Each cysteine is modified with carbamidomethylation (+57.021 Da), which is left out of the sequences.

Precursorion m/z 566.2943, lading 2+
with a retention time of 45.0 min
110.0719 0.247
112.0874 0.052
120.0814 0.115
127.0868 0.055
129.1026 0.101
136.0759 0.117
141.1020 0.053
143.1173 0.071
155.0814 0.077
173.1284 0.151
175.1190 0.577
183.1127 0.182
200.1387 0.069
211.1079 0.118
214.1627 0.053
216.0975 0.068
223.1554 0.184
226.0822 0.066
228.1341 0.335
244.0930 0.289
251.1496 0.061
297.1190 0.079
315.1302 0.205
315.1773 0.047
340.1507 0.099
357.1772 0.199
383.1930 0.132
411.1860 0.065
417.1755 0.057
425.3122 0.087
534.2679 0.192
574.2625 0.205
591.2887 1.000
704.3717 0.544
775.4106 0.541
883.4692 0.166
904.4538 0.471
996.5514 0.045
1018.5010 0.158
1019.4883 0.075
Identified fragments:
y1 +R: 175.1190
y4 +PFD: 534.2679
y5 +G: 591.2887
y6 +I: 704.3717
y7 +A: 775.4106
y8 +E: 904.4538
y9 +N: 1018.5010
b2 +IN: 228.1341
b3 +E: 357.1772
y5-NH3: 574.2625
b2-NH3: 211.1079
b3-NH3: 340.1507
b4-NH3: 411.1860
a2: 200.1387
GP-CO internal: 127.0868
GP internal: 155.0814
NE-CO internal: 216.0975
NE-H2O internal: 226.0822
NE internal: 244.0930
NEA-H2O internal: 297.1190
NEA internal: 315.1302
GPFD internal: 417.1755
R-NH3 immonium: 112.0874
F immonium: 120.0814
Top hit: INEAIGPFDR - 99%
Monoisotopic mass: 1130.5720 Da
Precursor mass error: +1.8 ppm
Explained intensity: 76%
Protein: ATP-dependent 6-phosphofructokinase (pfkA, A0A0B7GZR3)
Residues: 50-59
Measured neutral mass: 1130.574 Da

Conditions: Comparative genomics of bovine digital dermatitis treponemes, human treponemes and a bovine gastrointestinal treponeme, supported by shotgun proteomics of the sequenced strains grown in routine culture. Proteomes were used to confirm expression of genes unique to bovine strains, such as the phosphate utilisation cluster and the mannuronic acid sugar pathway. Protein digestion was performed with trypsin. The peptides were measured on Q Exactive.